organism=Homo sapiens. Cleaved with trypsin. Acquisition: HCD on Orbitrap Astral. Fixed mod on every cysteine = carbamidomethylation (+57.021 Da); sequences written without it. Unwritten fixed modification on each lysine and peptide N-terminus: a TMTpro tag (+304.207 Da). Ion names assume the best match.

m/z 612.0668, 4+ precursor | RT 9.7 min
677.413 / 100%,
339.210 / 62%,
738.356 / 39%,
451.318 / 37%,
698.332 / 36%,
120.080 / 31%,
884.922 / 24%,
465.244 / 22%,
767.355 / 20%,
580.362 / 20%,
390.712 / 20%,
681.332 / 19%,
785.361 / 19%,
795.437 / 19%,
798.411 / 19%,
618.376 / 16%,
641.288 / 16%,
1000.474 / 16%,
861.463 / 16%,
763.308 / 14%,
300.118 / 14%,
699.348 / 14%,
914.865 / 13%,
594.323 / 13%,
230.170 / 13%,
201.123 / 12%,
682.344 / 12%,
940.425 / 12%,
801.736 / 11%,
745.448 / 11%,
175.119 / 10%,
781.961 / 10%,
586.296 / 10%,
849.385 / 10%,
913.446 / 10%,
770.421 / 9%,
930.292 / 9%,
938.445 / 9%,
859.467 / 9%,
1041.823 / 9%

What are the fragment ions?
imm(F): 120.08
int(SL): 201.12
int(DSP): 300.12
y3++: 339.21
y1: 451.32
b1: 465.24
y2: 580.36
y3: 677.41
b3-H2O: 681.33
b3: 699.35
a4: 770.42
b4: 798.41
b5: 913.45
b6: 1000.47

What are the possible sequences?
CFSVDSPDSLENIPEK (confident, 99%)

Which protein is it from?
Rho-related GTP-binding protein RhoB (RHOB, P62745), residues 83 to 98.

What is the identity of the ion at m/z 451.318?
That peak, m/z 451.318, is y1: the last residue (K), charge 1+.